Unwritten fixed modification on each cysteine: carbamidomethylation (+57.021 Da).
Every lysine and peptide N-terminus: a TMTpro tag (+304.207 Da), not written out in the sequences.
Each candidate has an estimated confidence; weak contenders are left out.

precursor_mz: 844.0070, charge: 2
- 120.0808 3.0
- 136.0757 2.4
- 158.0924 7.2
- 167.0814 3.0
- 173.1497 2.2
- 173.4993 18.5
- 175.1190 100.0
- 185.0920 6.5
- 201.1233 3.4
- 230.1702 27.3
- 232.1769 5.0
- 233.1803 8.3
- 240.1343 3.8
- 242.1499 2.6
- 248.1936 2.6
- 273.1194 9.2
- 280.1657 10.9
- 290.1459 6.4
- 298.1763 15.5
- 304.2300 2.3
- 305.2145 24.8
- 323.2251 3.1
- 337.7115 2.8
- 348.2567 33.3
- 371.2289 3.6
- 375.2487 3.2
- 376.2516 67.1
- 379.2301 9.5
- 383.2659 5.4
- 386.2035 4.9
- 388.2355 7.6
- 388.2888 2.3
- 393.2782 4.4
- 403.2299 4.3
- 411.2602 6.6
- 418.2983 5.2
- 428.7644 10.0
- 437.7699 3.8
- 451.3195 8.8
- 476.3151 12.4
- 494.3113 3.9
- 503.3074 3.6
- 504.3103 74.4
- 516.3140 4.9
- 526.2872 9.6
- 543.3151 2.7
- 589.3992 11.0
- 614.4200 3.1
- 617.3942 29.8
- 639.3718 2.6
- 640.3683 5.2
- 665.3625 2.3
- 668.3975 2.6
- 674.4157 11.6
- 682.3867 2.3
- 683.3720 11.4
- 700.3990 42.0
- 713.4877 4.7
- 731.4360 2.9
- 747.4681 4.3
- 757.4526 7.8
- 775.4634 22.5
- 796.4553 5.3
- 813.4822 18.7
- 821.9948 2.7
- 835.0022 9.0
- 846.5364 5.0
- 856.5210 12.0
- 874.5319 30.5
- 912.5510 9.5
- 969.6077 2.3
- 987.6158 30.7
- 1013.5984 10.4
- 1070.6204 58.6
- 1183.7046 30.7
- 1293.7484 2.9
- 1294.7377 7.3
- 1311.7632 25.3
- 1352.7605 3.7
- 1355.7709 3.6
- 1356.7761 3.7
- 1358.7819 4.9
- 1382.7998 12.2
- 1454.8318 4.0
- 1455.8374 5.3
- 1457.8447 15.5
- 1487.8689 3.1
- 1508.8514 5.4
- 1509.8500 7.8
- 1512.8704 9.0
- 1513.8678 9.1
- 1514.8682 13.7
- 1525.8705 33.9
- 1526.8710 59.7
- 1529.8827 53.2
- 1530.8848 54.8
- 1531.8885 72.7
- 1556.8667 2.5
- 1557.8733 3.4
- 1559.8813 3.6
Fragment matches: 175.1190 y1 | 290.1459 y2 | 403.2299 y3 | 516.3140 y4 | 700.3990 y6 | 813.4822 y7 | 912.5510 y8 | 1013.5984 y9 | 1070.6204 y10 | 1183.7046 y11 | 1311.7632 y12 | 376.2516 b1 | 504.3103 b2 | 617.3942 b3 | 674.4157 b4 | 775.4634 b5 | 874.5319 b6 | 987.6158 b7 | 158.0924 y1-NH3 | 273.1194 y2-NH3 | 386.2035 y3-NH3 | 682.3867 y6-H2O | 683.3720 y6-NH3 | 796.4553 y7-NH3 | 1293.7484 y12-H2O | 1294.7377 y12-NH3 | 757.4526 b5-H2O | 856.5210 b6-H2O | 969.6077 b7-H2O | 348.2567 a1 | 476.3151 a2 | 589.3992 a3 | 747.4681 a5 | 846.5364 a6 | 835.0022 prec-H2O++ | 167.0814 internal-PS-H2O | 185.0920 internal-PS | 201.1233 internal-TV | 242.1499 internal-QI | 280.1657 internal-LPS-H2O | 298.1763 internal-LPS | 371.2289 internal-IGTV | 411.2602 internal-TVLP | 526.2872 internal-PSLID | 305.2145 whole tag
Candidate peptides:
1. AQIGTVLPSLIDR - 99%
Modified residues: only the fixed ones
Chemical formula: C69[13C]7H132N18[15N]2O22
Calculated mass: 1686.0001 Da
Precursor error: -0.4 ppm
Cleavages seen: 11 of 12
Protein match: Cytoplasmic linker associated protein 1 (Clasp1, F1LNQ9)
Order taken from the database: P8-S9

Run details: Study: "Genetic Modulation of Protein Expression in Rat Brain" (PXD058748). Sampled organism(s): Rattus norvegicus. Sample conditions: material: whole brain. Proteolysis was carried out with trypsin. Instrument and fragmentation method: Orbitrap Fusion, HCD.